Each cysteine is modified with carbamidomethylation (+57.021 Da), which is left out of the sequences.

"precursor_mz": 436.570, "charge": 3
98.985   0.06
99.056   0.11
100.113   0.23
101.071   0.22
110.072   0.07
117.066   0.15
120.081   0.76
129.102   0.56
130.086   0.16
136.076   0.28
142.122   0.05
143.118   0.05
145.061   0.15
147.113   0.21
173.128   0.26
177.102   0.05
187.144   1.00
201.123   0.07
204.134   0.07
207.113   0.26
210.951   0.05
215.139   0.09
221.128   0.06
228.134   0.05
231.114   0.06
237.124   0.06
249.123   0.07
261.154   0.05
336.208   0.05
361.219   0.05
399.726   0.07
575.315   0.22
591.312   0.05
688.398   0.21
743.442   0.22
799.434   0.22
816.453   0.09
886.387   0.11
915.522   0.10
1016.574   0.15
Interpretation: GSFTVQIGDQKK
Chance of being right: 0.99
Mods: none | Formula: C57H94N16O19 | Monoisotopic mass: 1306.6881 Da | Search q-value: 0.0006 | Order not shown by the fragments: G1-S2, G8-K11
Annotated peaks: y1 147.113 | y5 575.315 | y6 688.398 | y7 816.453 | y8 915.522 | y9 1016.574 | b2 145.061 | y1-H2O 129.102 | y1-NH3 130.086 | y7-NH3 799.434 | y7-H2O^2+ 399.726 | a2 117.066 | imm(Q) 101.071 | imm(F) 120.081

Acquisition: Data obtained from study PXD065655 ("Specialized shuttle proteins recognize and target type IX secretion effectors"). This sample is of Flavobacterium johnsoniae origin. Experimental condition: strain: CJ1827 (streptomycin-resistant derivative of ATCC 17061); material: cell lysate; medium: Casitone Yeast Extract (CYE); extract: anti-GFP co-immunoprecipitation after DSSO cross-linking. Protease for the digest: trypsin. MS used: Q Exactive Plus. Charge deconvolution was applied to those fragments whose charge was readable.